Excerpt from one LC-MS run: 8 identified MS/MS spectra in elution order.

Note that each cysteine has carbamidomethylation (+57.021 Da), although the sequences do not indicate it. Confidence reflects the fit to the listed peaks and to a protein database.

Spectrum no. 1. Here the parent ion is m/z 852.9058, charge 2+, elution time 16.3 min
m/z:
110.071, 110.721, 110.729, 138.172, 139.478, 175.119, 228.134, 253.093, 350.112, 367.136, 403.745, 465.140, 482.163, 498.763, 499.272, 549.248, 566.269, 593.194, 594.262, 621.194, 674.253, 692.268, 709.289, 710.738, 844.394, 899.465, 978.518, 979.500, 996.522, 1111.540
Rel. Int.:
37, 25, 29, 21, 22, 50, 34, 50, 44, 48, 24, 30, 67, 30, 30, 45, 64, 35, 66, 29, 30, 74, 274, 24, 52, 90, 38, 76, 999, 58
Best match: VQDNHDPPNQSGLQR
Estimated probability: 0.90
PTMs: none; Elemental formula: C69H109N25O26; Bond coverage: 5 of 14; Protein match: FRAS1-related extracellular matrix protein 2 (FREM2, Q5SZK8); Order taken from the database: V1-Q2, D3-H5, P8-Q14
Labelled peaks: immonium H 110.071; y1 175.119; b2 228.134; internal HD 253.093; internal DNH 367.136; internal DNHD 482.163; y9++ 498.763; a5 566.269; b5 594.262; b6-NH3 692.268; b6 709.289; parent-NH3++ 844.394; y8 899.465; y9-H2O 978.518; y9-NH3 979.500; y9 996.522; y10 1111.540

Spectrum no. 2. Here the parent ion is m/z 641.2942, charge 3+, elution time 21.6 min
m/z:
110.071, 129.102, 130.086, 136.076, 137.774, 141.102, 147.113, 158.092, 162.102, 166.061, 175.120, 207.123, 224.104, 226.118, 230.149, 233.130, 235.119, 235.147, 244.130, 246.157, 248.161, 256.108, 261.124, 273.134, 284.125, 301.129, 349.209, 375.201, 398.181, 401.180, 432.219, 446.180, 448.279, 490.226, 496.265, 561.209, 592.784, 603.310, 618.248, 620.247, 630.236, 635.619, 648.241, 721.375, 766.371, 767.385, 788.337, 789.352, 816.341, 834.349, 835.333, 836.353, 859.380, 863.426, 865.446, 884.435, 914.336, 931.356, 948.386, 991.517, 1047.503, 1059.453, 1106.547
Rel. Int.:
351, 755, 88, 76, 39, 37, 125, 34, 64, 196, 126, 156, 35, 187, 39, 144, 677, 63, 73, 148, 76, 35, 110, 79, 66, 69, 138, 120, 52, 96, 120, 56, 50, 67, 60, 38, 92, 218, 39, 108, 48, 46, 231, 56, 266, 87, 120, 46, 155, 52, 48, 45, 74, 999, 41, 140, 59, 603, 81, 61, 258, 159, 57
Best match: REDCSPADKPYIDEAR
Estimated probability: 0.99
PTMs: only the fixed ones; Elemental formula: C79H124N24O30S; Bond coverage: 12 of 15; Protein match: Carboxymethylenebutenolidase homolog (CMBL, Q96DG6); Order taken from the database: R1-D3, P6-A7
Labelled peaks: immonium Y 136.076; y1-NH3 158.092; y1 175.120; internal PY-CO 233.130; internal DK 244.130; y2 246.157; internal PY 261.124; internal PAD 284.125; y3 375.201; b3 401.180; y7++ 432.219; y4 490.226; y8++ 496.265; b4 561.209; y5 603.310; a5 620.247; b5-H2O 630.236; parent-NH3+++ 635.619; b5 648.241; y6 766.371; y7 863.426; b8-NH3 914.336; b8 931.356; y8 991.517; b9 1059.453; y9 1106.547

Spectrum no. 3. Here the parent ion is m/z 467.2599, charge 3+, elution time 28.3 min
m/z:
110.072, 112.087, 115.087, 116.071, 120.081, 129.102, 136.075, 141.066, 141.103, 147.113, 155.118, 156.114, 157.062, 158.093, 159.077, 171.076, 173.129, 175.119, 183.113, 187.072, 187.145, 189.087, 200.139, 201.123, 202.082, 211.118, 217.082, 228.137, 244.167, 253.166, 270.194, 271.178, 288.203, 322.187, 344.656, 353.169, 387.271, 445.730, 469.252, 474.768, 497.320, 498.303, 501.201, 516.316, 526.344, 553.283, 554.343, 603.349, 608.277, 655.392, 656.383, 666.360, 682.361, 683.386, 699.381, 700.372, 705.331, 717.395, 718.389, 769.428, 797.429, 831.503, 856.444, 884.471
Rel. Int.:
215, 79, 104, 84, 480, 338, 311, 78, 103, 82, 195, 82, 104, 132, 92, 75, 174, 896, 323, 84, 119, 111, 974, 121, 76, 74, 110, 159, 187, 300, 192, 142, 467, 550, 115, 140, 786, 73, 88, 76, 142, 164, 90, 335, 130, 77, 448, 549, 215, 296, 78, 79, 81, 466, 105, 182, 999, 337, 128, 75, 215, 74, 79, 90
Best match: IRINGENSEVIR
Estimated probability: 0.99
PTMs: none; Elemental formula: C58H102N20O20; Bond coverage: 9 of 11; Protein match: Low-density lipoprotein receptor-related protein 2 (LRP2, P98164); Order taken from the database: I1-R2, I3-N4
Labelled peaks: immonium R-NH3 112.087; y1-NH3 158.093; internal GE-CO 159.077; y1 175.119; internal GE 187.072; internal SE-CO 189.087; internal IN-CO 200.139; internal NS 202.082; internal SE 217.082; internal IN 228.137; b2-NH3 253.166; b2 270.194; y2-NH3 271.178; y2 288.203; y3 387.271; b4 497.320; y4-H2O 498.303; y4 516.316; a5 526.344; b5 554.343; y5 603.349; a6 655.392; b6-NH3 666.360; b6 683.386; y6-H2O 699.381; y6-NH3 700.372; y6 717.395; b7 797.429; b8 884.471

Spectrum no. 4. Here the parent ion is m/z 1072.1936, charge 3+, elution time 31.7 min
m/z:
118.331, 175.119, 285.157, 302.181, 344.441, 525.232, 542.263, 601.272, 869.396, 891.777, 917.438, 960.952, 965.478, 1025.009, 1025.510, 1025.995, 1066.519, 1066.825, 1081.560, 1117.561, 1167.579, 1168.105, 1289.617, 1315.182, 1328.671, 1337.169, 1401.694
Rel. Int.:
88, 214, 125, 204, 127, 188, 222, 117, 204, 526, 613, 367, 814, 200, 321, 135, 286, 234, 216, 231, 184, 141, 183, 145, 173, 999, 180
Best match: LGNQEPGGQTALKSPPGVCSRDPTPEQTHR
Estimated probability: 0.90
PTMs: only the fixed ones; Elemental formula: C133H216N44O47S; Bond coverage: 10 of 29; Protein match: Alpha-2-antiplasmin (SERPINF2, P08697); Order taken from the database: L1-N3, Q4-E5, P6-Q9, T10-A11, P15-D22, P23-Q27, T28-H29
Labelled peaks: y1 175.119; b3 285.157; b5-NH3 525.232; b5 542.263; y16++ 917.438; y17++ 960.952; y8 965.478; y18++ 1025.009; y18++ iso1 1025.510; parent-NH3+++ 1066.519; y19++ 1081.560; y21++ 1167.579; y25-NH3++ 1328.671; y25++ 1337.169; b27++ 1401.694

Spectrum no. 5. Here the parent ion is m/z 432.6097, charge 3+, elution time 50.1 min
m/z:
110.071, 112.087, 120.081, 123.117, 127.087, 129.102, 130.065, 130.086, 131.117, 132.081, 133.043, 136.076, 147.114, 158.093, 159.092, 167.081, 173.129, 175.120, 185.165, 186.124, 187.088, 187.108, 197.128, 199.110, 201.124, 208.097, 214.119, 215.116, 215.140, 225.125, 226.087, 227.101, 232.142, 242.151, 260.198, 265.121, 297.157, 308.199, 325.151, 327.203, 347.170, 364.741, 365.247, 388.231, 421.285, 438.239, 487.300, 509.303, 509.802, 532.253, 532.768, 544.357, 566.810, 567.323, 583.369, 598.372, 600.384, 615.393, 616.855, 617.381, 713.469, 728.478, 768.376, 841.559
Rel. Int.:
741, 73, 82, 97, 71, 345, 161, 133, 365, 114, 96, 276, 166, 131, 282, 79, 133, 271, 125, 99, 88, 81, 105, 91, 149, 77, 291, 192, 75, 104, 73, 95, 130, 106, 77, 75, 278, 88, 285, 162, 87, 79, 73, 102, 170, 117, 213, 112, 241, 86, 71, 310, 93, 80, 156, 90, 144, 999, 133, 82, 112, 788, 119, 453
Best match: LQGGVLLAQIRK
Estimated probability: 0.99
PTMs: none; Elemental formula: C58H106N18O15; Bond coverage: 6 of 11; Protein match: Lysosomal acid phosphatase (ACP2, P11117); Order taken from the database: L1-Q2, G3-V5, Q9-R11
Labelled peaks: immonium R-NH3 112.087; y1-H2O 129.102; y1-NH3 130.086; y1 147.114; internal GGV 214.119; b2-NH3 225.125; b2 242.151; y5++ 308.199; internal GGVL 327.203; y6++ 364.741; y7++ 421.285; b5-NH3 438.239; y4 544.357; y5-NH3 598.372; y5 615.393; y6 728.478; y7 841.559

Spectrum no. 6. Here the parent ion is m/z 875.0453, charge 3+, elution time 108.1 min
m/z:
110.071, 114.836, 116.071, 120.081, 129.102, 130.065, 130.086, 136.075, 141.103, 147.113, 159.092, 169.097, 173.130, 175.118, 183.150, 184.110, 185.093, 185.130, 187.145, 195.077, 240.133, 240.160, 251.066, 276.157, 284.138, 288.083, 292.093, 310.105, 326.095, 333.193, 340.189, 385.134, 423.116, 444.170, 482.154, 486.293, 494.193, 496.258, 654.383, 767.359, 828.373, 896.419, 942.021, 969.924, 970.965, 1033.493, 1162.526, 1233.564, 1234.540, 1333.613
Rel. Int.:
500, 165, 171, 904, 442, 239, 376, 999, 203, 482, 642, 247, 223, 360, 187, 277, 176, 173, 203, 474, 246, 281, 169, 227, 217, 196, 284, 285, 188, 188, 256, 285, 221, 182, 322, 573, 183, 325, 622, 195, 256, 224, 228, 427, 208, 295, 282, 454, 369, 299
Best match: NPDGDVSPWCYVAEHEDGVYWK
Estimated probability: 0.90
PTMs: only the fixed ones; Elemental formula: C118H159N29O38S; Bond coverage: 10 of 21; Protein match: Kremen protein 1 (KREMEN1, Q96MU8); Order taken from the database: N1-S7, P8-W9, C10-V12, D17-V19
Labelled peaks: immonium H 110.071; y1-H2O 129.102; y1-NH3 130.086; immonium Y 136.075; y1 147.113; immonium W 159.092; a2 184.110; internal SP 185.093; b2-NH3 195.077; internal DGD 288.083; b3-NH3 310.105; y2 333.193; internal PDGD 385.134; internal PWC 444.170; b5-NH3 482.154; y3 496.258; y6 767.359; y13++ 828.373; y7 896.419; y15++ 969.924; y8 1033.493; y9 1162.526; y10 1233.564

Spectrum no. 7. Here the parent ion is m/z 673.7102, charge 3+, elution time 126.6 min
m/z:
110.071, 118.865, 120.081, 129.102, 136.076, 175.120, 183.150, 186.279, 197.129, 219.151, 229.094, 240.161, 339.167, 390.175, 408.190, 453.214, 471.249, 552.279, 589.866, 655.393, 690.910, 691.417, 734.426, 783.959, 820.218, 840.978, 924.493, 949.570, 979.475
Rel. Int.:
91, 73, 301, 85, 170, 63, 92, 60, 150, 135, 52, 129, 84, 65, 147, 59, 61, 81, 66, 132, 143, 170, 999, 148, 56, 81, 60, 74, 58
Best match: (pyro)-QINNVSAMLVLARPVTGPR
Estimated probability: 0.90
PTMs: cyclisation to pyroglutamate on the N-terminus; Elemental formula: C88H151N27O25S; Bond coverage: 7 of 18; Protein match: EGF-containing fibulin-like extracellular matrix protein 2 (EFEMP2, O95967); Order taken from the database: Q1-N3, L9-P18
Labelled peaks: y1 175.120; a2 197.129; internal NN 229.094; b3 339.167; b4 453.214; b5 552.279; y11++ 589.866; y12++ 655.393; y13++ 690.910; y13++ iso1 691.417; y14++ 734.426; y15++ 783.959; y16++ 840.978; y9-NH3 949.570

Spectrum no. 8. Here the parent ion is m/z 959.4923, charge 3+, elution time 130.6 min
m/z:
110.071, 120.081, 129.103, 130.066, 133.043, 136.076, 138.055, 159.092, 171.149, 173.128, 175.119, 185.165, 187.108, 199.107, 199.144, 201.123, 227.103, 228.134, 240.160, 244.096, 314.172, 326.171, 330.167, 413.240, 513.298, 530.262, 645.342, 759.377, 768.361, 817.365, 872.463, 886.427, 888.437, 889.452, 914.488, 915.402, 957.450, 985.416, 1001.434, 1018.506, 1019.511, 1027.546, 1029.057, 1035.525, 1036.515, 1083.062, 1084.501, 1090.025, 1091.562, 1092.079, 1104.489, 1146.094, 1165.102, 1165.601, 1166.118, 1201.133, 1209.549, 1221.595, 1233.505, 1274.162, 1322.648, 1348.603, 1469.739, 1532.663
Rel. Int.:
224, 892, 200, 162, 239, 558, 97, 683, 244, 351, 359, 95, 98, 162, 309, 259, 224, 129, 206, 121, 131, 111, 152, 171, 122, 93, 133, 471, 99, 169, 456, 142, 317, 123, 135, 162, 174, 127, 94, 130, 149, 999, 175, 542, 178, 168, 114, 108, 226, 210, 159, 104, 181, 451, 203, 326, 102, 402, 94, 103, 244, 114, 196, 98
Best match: SLEFAFQPETEECRVGILSGLGALPR
Estimated probability: 0.90
PTMs: only the fixed ones; Elemental formula: C127H202N34O40S; Bond coverage: 7 of 25; Protein match: FRAS1-related extracellular matrix protein 2 (FREM2, Q5SZK8); Order taken from the database: S1-L2, F4-A5, P8-E9, T10-P25
Labelled peaks: immonium F 120.081; immonium C(cam) 133.043; a2 173.128; y1 175.119; b2 201.123; internal GLG 228.134; b3 330.167; b5-H2O 530.262; y17++ 914.488; y19++ 1027.546; y20-NH3++ 1083.062; y20++ 1091.562; y21++ 1165.102; y21++ iso1 1165.601; y23++ 1274.162

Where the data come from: Sample source (organism): Homo sapiens. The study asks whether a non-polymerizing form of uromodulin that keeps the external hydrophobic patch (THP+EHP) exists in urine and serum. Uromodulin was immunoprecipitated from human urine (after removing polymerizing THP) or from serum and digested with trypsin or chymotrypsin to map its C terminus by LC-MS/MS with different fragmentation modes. Recorded for this sample: material: urine; method: Orbitrap Exploris 480, FAIMS 3 compensation voltages, 180 min gradient. For digestion, trypsin was used. Fragmentation | HCD.